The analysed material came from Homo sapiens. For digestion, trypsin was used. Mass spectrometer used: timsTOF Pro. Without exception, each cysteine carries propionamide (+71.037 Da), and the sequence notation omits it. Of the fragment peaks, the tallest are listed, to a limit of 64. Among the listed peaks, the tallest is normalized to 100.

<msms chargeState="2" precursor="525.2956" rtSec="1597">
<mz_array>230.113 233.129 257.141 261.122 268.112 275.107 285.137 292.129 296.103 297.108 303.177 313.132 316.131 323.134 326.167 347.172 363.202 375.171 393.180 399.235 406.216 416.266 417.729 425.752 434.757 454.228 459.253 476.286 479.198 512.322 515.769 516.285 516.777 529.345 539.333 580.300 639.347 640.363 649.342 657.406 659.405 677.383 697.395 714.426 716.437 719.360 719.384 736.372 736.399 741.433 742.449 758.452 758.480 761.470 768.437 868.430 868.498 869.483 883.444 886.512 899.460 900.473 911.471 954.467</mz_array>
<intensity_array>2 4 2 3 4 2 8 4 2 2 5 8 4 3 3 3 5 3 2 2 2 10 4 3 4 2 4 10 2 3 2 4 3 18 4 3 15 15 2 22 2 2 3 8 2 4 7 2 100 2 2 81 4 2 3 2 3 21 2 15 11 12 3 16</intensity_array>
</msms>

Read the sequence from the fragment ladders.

Given a precursor m/z of 525.2956 and a charge of 2+, the neutral mass equals 1048.577 Da.

From a start of water plus a proton (19.018), the y ions read from the C-terminal end:
y2 303.177: +284.159 = a gap that fits Q + R (order open)
y3 416.266: +113.089 = L/I
y4 529.345: +113.079 = L/I
y5 657.406: +128.061 = Q
y6 758.452: +101.046 = T
y7 886.512: +128.060 = Q
Subtracting the last y ion from MH+: 163.07 = Y

b ladder, starting at 1.007 for a proton, read from the N-terminus:
b2 292.129: +291.122 = a gap that fits Q + Y (order open)
b3 393.180: +101.051 = T

Reading, N- to C-terminus: YQTQLL[284.159] (unresolved stretches are given as masses). Read L as L or I.

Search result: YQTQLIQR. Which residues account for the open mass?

284.159: QR, 284.160 by calculation
The peptide's calculated mass is 1048.567 Da.

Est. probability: 0.99
Peaks accounted for:
230.113: QT internal
275.107: b(2)-NH3+
292.129: b(2)+
303.177: y(2)+
375.171: b(3)-H2O+
393.180: b(3)+
399.235: y(3)-NH3+
416.266: y(3)+
434.757: y(7)-H2O++
512.322: y(4)-NH3+
516.285: precursor-H2O++
516.777: precursor-NH3++
529.345: y(4)+
657.406: y(5)+
741.433: y(6)-NH3+
758.452: y(6)+
868.498: y(7)-H2O+
869.483: y(7)-NH3+
886.512: y(7)+